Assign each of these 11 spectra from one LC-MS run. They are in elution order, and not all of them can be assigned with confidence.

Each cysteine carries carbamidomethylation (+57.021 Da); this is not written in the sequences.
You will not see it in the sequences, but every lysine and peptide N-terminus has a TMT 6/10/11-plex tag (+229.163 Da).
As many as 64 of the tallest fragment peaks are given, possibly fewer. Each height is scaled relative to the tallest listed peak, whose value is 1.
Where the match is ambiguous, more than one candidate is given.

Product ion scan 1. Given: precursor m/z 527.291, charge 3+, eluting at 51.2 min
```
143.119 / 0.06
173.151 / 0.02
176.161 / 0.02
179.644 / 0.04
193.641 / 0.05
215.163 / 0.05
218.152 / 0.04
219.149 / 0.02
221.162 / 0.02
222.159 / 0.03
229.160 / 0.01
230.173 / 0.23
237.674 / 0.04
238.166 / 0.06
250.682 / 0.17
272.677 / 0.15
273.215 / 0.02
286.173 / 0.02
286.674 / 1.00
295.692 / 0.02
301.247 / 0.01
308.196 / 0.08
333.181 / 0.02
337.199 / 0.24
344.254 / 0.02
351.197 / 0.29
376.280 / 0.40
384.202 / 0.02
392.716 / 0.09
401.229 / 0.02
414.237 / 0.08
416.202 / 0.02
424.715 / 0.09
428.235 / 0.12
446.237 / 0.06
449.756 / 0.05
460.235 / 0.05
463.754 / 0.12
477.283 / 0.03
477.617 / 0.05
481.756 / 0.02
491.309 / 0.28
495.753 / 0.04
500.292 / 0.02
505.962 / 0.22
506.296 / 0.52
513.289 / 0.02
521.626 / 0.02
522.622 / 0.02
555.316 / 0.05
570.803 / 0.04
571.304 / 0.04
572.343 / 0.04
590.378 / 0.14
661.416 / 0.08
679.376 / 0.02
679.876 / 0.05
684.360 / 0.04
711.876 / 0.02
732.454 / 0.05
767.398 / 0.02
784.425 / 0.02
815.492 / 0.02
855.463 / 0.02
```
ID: RADEM[Oxidation]AAVDK, probability 99%
Explained intensity: 55%
Matched peaks: 193.641 = b(1)++ | 229.160 = b(2)++ | 230.173 = intact tag | 286.674 = b(3)++ | 295.692 = y(3)++ | 351.197 = b(4)++ | 376.280 = y(1) | 416.202 = b(5)-NH3++ | 424.715 = b(5)++ | 460.235 = b(6)++ | 491.309 = y(2) | 495.753 = b(7)++ | 505.962 = parent-CH4SO+++ | 555.316 = b(3)-NH3 | 572.343 = b(3) | 590.378 = y(3) | 661.416 = y(4) | 684.360 = b(4)-NH3 | 732.454 = y(5) | 784.425 = b(5)-CH4SO | 815.492 = y(6)-CH4SO | 855.463 = b(6)-CH4SO

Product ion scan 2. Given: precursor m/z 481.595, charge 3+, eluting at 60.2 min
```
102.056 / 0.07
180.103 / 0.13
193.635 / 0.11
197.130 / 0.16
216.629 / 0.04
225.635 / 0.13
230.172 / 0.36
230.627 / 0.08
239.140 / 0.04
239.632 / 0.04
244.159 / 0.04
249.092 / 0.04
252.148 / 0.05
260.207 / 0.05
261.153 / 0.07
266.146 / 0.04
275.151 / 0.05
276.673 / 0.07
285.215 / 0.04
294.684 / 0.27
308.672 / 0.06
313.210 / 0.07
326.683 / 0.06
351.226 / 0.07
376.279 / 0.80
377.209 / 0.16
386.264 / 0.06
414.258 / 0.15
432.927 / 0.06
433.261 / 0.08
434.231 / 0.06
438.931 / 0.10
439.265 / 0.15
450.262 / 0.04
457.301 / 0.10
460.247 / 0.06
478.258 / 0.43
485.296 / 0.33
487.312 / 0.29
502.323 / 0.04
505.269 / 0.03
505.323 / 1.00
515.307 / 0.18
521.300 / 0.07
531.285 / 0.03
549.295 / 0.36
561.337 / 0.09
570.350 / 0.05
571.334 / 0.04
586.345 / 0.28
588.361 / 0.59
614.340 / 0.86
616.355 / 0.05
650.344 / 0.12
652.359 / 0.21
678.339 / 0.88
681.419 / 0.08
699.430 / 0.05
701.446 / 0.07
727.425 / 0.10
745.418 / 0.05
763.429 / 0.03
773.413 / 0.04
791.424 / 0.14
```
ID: M[Oxidation]TAEIM[Oxidation]EK, probability 99%
Explained intensity: 72%
Matched peaks: 102.056 = Imm-E | 230.172 = intact tag | 244.159 = y(2)-H2O++ | 294.684 = y(3)-CH4SO++ | 326.683 = y(3)++ | 376.279 = y(1) | 377.209 = b(1) | 414.258 = b(2)-CH4SO | 450.262 = a(2) | 460.247 = b(2)-H2O | 478.258 = b(2) | 485.296 = b(3)-CH4SO | 487.312 = y(2)-H2O | 505.323 = y(2) | 521.300 = a(3) | 531.285 = b(3)-H2O | 549.295 = b(3) | 588.361 = y(3)-CH4SO | 614.340 = b(4)-CH4SO | 650.344 = a(4) | 652.359 = y(3) | 678.339 = b(4) | 701.446 = y(4)-CH4SO | 727.425 = b(5)-CH4SO | 763.429 = a(5) | 773.413 = b(5)-H2O | 791.424 = b(5)

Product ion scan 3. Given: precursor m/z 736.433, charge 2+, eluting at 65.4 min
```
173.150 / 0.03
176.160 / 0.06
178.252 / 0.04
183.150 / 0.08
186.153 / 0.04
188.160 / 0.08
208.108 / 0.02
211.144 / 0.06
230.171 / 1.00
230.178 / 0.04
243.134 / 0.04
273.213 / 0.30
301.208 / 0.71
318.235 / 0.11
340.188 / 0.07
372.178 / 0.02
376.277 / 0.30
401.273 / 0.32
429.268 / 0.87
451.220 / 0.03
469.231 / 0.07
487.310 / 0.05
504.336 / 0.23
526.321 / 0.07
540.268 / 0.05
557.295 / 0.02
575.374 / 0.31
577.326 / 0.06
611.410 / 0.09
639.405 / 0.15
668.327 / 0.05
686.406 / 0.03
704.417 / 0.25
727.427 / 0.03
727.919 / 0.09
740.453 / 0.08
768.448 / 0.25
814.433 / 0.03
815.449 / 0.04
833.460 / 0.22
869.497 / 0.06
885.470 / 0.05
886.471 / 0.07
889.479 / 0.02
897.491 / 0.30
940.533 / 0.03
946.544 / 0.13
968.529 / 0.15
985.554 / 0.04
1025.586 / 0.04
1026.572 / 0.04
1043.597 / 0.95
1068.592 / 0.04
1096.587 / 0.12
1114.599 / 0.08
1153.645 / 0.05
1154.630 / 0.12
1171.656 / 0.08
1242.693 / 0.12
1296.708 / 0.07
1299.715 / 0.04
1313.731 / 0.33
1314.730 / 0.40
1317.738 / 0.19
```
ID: AQPLEEAQK, probability 99%
Explained intensity: 81%
Matched peaks: 183.150 = int. PL-CO | 211.144 = int. PL | 230.171 = intact tag | 243.134 = int. LE | 273.213 = a(1) | 301.208 = b(1) | 340.188 = int. PLE | 372.178 = int. LEE | 376.277 = y(1) | 401.273 = a(2) | 429.268 = b(2) | 469.231 = int. PLEE | 487.310 = y(2)-NH3 | 504.336 = y(2) | 526.321 = b(3) | 540.268 = int. PLEEA | 575.374 = y(3) | 577.326 = y(8)-H2O++ | 611.410 = a(4) | 639.405 = b(4) | 668.327 = int. PLEEAQ | 686.406 = y(4)-H2O | 704.417 = y(4) | 727.427 = parent-H2O++ | 727.919 = parent-NH3++ | 740.453 = a(5) | 768.448 = b(5) | 815.449 = y(5)-H2O | 833.460 = y(5) | 869.497 = a(6) | 897.491 = b(6) | 940.533 = a(7) | 946.544 = y(6) | 968.529 = b(7) | 1025.586 = y(7)-H2O | 1026.572 = y(7)-NH3 | 1043.597 = y(7) | 1068.592 = a(8) | 1096.587 = b(8) | 1153.645 = y(8)-H2O | 1154.630 = y(8)-NH3 | 1171.656 = y(8)

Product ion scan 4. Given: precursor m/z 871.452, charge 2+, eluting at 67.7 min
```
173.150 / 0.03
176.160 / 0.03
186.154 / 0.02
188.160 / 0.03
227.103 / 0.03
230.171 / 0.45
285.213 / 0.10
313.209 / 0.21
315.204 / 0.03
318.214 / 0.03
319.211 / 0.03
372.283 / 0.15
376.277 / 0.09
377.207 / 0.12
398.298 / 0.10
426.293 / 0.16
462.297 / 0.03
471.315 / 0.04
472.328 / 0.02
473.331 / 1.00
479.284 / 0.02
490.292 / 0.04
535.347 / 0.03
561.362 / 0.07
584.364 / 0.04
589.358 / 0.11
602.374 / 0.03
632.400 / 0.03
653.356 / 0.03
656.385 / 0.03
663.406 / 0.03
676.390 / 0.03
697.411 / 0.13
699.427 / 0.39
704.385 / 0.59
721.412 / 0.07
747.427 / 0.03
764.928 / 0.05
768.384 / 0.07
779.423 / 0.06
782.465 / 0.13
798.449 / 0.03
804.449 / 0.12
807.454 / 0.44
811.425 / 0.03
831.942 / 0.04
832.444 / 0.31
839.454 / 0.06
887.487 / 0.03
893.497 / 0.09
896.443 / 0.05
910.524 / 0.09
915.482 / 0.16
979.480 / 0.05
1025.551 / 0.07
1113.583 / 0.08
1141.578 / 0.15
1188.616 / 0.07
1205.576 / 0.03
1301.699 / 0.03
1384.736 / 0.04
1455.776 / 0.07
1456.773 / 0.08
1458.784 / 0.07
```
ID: M[Oxidation]IYDQM[Oxidation]PEPK, probability 99%
Explained intensity: 59%
Matched peaks: 230.171 = intact tag | 376.277 = y(1) | 377.207 = b(1) | 426.293 = b(2)-CH4SO | 462.297 = a(2) | 473.331 = y(2) | 490.292 = b(2) | 584.364 = y(3)-H2O | 589.358 = b(3)-CH4SO | 602.374 = y(3) | 653.356 = b(3) | 699.427 = y(4) | 704.385 = b(4)-CH4SO | 768.384 = b(4) | 782.465 = y(5)-CH4SO | 832.444 = b(5)-CH4SO | 839.454 = parent-CH4SO++ | 896.443 = b(5) | 910.524 = y(6)-CH4SO | 979.480 = b(6)-CH4SO | 1025.551 = y(7)-CH4SO | 1188.616 = y(8)-CH4SO | 1205.576 = b(8)-CH4SO | 1301.699 = y(9)-CH4SO

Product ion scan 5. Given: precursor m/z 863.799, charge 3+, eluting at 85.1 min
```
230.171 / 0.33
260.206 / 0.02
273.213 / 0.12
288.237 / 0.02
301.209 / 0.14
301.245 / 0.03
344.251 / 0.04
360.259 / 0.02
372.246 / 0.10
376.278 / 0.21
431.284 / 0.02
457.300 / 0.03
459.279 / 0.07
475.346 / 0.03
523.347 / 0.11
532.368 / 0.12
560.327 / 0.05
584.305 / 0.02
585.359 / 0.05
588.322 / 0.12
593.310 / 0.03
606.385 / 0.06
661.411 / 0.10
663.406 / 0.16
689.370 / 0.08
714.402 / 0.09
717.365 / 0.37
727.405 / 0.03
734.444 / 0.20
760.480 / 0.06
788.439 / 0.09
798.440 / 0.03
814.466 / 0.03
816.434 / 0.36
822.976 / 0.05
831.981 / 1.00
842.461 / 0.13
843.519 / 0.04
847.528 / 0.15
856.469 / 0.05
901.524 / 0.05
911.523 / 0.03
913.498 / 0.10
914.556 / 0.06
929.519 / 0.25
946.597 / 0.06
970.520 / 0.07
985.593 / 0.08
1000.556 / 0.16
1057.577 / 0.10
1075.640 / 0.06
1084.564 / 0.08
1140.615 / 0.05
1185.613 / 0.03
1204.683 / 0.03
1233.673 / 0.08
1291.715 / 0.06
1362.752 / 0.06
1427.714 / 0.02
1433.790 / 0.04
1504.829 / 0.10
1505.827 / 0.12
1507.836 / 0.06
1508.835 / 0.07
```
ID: INQEQAGNTQNIAAM[Oxidation]VEGVK, probability 99%
Explained intensity: 27%
Matched peaks: 230.171 = intact tag | 376.278 = y(1) | 457.300 = b(2) | 475.346 = y(2) | 532.368 = y(3) | 585.359 = b(3) | 661.411 = y(4) | 714.402 = b(4) | 760.480 = y(5) | 814.466 = a(5) | 842.461 = b(5) | 843.519 = y(6)-CH4SO | 913.498 = b(6) | 914.556 = y(7)-CH4SO | 970.520 = b(7) | 985.593 = y(8)-CH4SO | 1084.564 = b(8) | 1185.613 = b(9) | 1427.714 = b(11) | 1505.827 = y(12)
Further peaks fit a co-eluting peptide: AASEEVIAGM[Oxidation]FK [z=2] - 372.246 = b(2) | 459.279 = b(3) | 523.347 = y(2) | 588.322 = b(4) | 717.365 = b(5) | 727.405 = y(4) | 798.440 = y(5) | 816.434 = b(6) | 911.523 = y(6) | 929.519 = b(7) | 1000.556 = b(8) | 1057.577 = b(9)

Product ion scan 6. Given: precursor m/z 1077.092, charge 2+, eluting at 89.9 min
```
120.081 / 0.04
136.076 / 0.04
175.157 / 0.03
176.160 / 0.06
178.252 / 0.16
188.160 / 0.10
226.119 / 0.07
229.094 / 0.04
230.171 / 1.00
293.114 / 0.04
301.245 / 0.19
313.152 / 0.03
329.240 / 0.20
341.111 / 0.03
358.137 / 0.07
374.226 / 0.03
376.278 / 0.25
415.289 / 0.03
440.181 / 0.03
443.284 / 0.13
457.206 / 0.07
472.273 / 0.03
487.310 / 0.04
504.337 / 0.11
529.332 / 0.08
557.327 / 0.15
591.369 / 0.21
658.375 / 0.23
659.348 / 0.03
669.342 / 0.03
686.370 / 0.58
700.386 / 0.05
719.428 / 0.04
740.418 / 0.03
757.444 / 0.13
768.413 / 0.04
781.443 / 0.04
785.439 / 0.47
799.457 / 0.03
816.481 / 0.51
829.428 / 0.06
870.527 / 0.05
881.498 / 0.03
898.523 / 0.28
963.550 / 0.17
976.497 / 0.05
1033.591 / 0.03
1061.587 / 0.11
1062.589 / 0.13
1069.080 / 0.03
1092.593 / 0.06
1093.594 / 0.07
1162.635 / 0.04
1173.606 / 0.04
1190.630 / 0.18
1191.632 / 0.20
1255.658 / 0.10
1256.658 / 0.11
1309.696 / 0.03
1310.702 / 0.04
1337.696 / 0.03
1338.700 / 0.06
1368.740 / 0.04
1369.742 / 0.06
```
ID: VNNEVIYEFPQSQK, probability 99%
Explained intensity: 88%
Matched peaks: 120.081 = Imm-F | 136.076 = Imm-Y | 226.119 = int. PQ | 229.094 = int. NN | 230.171 = intact tag | 293.114 = int. YE | 301.245 = a(1) | 313.152 = int. PQS | 329.240 = b(1) | 358.137 = int. NNE | 376.278 = y(1) | 415.289 = a(2) | 440.181 = int. YEF | 443.284 = b(2) | 457.206 = int. NNEV | 487.310 = y(2)-NH3 | 504.337 = y(2) | 529.332 = a(3) | 557.327 = b(3) | 591.369 = y(3) | 658.375 = a(4) | 669.342 = b(4)-NH3 | 686.370 = b(4) | 719.428 = y(4) | 757.444 = a(5) | 768.413 = b(5)-NH3 | 785.439 = b(5) | 799.457 = y(5)-NH3 | 816.481 = y(5) | 870.527 = a(6) | 881.498 = b(6)-NH3 | 898.523 = b(6) | 963.550 = y(6) | 1033.591 = a(7) | 1061.587 = b(7) | 1062.589 = b(7) 13C | 1092.593 = y(7) | 1093.594 = y(7) 13C | 1162.635 = a(8) | 1173.606 = b(8)-NH3 | 1190.630 = b(8) | 1191.632 = b(8) 13C | 1255.658 = y(8) | 1256.658 = y(8) 13C | 1309.696 = a(9) | 1310.702 = a(9) 13C | 1337.696 = b(9) | 1368.740 = y(9)

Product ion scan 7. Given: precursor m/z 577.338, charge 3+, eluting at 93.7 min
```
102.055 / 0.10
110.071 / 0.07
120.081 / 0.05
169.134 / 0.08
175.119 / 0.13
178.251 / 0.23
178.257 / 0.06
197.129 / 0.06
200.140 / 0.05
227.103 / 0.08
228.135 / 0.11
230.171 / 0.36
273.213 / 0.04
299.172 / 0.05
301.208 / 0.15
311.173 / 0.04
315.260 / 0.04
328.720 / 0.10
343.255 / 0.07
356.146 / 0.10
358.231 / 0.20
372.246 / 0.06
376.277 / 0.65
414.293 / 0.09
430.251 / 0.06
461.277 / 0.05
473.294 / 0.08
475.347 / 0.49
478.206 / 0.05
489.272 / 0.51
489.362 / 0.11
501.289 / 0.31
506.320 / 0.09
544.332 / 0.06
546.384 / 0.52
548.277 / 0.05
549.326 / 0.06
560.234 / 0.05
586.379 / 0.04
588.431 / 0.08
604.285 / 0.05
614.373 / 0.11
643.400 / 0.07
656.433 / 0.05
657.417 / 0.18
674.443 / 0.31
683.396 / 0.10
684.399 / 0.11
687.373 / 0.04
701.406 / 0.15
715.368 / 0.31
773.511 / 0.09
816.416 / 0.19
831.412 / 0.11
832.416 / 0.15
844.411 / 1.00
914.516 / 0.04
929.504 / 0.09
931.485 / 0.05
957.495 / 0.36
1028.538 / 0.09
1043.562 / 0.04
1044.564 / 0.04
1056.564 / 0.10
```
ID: QMPEEIVQAVK, probability 99%
Explained intensity: 64%
Matched peaks: 102.055 = Imm-E | 200.140 = int. VQ-CO | 227.103 = int. PE | 228.135 = int. VQ | 230.171 = intact tag | 299.172 = int. VQA | 356.146 = int. PEE | 358.231 = b(1) | 376.277 = y(1) | 461.277 = a(2) | 475.347 = y(2) | 489.272 = b(2) | 546.384 = y(3) | 656.433 = y(4)-H2O | 657.417 = y(4)-NH3 | 674.443 = y(4) | 687.373 = a(4) | 715.368 = b(4) | 773.511 = y(5) | 816.416 = a(5) | 844.411 = b(5) | 929.504 = a(6) | 957.495 = b(6) | 1056.564 = b(7)

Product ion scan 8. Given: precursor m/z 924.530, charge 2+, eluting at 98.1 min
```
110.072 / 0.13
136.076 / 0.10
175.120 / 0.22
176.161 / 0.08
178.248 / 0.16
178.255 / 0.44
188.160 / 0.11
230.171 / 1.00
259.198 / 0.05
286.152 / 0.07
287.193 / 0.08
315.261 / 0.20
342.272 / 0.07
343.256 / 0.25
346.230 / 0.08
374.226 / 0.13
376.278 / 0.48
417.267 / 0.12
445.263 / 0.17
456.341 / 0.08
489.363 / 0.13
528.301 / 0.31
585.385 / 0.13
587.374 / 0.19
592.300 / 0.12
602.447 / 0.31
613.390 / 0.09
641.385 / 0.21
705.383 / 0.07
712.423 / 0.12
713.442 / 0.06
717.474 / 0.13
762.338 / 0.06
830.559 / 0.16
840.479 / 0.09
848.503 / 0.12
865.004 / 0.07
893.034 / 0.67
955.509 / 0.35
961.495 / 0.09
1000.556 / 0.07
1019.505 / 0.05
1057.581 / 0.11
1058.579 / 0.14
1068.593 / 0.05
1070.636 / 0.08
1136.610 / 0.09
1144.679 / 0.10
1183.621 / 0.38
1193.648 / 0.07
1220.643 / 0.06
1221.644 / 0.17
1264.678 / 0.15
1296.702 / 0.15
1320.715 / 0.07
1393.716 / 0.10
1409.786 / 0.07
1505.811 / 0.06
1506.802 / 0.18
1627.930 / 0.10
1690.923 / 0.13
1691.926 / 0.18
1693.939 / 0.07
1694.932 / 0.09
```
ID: ILEQSAEGYVILQR, probability 90%
Explained intensity: 26%
Matched peaks: 136.076 = Imm-Y | 175.120 = y(1) | 230.171 = intact tag | 286.152 = y(2)-NH3 | 315.261 = a(1) | 343.256 = b(1) | 456.341 = b(2) | 585.385 = b(3) | 713.442 = b(4) | 848.503 = y(7) | 1000.556 = b(7) | 1057.581 = b(8) | 1058.579 = b(8) 13C | 1220.643 = b(9) | 1505.811 = y(13)

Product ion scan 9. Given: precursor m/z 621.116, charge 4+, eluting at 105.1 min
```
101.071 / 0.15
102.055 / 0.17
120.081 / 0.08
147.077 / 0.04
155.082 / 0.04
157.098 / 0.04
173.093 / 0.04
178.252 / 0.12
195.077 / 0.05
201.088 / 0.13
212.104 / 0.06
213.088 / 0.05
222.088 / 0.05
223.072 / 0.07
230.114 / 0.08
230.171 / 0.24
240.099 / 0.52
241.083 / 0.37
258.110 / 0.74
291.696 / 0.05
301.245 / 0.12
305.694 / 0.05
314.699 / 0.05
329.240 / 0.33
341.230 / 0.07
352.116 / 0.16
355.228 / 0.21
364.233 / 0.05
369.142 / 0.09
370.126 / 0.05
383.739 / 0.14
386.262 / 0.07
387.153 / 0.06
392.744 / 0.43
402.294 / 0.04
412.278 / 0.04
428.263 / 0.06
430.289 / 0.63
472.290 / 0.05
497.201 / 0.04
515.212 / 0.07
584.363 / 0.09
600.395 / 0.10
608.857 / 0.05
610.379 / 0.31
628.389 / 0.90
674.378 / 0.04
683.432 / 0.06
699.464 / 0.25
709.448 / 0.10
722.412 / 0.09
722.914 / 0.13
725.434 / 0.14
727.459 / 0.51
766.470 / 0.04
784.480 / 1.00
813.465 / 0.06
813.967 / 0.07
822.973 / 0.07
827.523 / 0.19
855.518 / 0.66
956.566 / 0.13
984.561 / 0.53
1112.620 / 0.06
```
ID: QLEEEKLDISLPGVSLPR, probability 60%
Matched peaks: 101.071 = Imm-Q | 102.055 = Imm-E | 230.171 = intact tag | 472.290 = y(4) | 610.379 = y(6)-H2O | 628.389 = y(6) | 722.412 = b(8)++ | 722.914 = b(8)++ 13C | 725.434 = y(7) | 813.465 = b(10)-H2O++ | 813.967 = b(10)-NH3++

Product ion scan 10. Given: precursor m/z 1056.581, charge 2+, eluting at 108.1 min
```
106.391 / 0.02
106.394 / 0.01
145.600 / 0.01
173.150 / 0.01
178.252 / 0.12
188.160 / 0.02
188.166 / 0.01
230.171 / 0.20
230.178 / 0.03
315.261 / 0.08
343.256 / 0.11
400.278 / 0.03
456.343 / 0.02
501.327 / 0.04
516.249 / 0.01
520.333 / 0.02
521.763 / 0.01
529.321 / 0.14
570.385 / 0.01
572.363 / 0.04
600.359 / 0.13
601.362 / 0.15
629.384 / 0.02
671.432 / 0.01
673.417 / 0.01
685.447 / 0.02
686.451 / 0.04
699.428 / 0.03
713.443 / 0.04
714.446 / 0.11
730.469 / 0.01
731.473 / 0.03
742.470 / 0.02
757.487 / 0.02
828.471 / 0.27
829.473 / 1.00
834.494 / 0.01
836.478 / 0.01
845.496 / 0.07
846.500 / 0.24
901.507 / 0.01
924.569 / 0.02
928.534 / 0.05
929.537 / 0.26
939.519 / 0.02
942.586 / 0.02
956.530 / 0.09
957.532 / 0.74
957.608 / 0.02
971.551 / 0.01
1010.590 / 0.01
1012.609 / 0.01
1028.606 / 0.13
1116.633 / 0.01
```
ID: ILNEMATFESAGVSGK, probability 90%
Explained intensity: 11%
Matched peaks: 230.171 = intact tag | 315.261 = a(1) | 343.256 = b(1) | 456.343 = b(2) | 520.333 = y(3) | 570.385 = b(3) | 671.432 = a(4) | 699.428 = b(4) | 834.494 = y(7) | 901.507 = b(6)

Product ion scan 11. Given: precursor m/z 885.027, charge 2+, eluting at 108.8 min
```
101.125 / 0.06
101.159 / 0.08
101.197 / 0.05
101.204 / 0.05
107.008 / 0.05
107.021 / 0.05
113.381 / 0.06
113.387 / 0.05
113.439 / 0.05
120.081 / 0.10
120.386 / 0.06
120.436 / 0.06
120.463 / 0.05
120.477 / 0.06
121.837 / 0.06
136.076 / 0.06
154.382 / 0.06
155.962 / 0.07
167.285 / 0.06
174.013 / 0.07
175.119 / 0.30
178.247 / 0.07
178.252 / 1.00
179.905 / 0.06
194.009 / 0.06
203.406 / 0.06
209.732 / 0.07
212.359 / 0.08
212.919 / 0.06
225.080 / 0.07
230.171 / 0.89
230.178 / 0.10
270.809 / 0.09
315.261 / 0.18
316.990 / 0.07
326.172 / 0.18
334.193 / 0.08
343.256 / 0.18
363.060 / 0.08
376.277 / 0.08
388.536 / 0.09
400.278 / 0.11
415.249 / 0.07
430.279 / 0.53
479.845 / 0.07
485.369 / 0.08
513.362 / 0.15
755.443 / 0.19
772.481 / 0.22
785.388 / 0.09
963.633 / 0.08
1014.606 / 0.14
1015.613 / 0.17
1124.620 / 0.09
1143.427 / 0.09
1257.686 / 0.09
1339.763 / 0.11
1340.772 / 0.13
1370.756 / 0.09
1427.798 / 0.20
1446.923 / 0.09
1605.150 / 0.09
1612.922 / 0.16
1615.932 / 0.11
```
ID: IGLSATIEPLDIAAR, probability 85%
Explained intensity: 43%
Matched peaks: 175.119 = y(1) | 230.171 = intact tag | 315.261 = a(1) | 326.172 = int. PLD | 343.256 = b(1) | 400.278 = b(2) | 430.279 = y(4) | 485.369 = a(3) | 513.362 = b(3) | 755.443 = y(7) | 772.481 = b(6) | 1014.606 = b(8) | 1015.613 = b(8) 13C | 1339.763 = b(11) | 1340.772 = b(11) 13C

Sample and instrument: The sample material stems from Desulfitobacterium hafniense DCB-2. Sample details: strain: DCB-2; material: cells; extract: OFF-Gel peptide fraction; fraction: 02. The enzyme used for digestion was trypsin. How were the spectra acquired? On Orbitrap Fusion Lumos, using HCD.